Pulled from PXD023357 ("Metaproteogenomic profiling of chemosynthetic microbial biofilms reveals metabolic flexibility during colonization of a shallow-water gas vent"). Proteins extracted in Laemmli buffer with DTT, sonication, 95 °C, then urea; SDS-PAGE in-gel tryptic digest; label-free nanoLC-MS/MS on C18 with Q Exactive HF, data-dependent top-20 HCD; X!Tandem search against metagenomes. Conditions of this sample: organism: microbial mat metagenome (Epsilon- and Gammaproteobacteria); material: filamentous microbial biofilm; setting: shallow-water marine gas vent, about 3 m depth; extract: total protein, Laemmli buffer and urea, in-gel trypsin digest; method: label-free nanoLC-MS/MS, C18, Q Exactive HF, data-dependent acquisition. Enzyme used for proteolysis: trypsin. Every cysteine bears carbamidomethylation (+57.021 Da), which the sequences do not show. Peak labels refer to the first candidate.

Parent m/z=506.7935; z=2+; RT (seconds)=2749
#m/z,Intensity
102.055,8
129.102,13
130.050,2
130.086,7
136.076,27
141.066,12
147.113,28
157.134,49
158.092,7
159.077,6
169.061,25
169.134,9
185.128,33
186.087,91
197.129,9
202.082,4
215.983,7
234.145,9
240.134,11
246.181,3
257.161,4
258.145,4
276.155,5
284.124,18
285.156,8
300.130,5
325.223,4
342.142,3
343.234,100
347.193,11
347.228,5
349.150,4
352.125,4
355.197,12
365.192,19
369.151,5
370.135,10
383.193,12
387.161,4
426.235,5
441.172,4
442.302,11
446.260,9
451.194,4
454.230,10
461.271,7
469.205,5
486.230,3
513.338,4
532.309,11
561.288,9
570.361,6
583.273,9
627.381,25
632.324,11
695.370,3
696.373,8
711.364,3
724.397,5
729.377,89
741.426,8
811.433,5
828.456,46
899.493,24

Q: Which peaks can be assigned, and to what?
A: y_1+ (147.113) | y_2+ (246.181) | y_3+ (343.234) | y_4+ (442.302) | y_5+ (513.338) | y_6+ (570.361) | y_7+ (627.381) | y_8+ (741.426) | y_9+ (828.456) | y_10+ (899.493) | b_2+ (185.128) | y_1-H2O+ (129.102) | y_1-NH3+ (130.086) | y_3-H2O+ (325.223) | y_8-NH3+ (724.397) | y_9-NH3+ (811.433) | a_2+ (157.134) | int GGA (186.087) | int GGAV (285.156) | int NGGA (300.130)

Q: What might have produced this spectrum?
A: IASNGGAVPVK (firm, 99%)

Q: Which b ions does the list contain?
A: b2.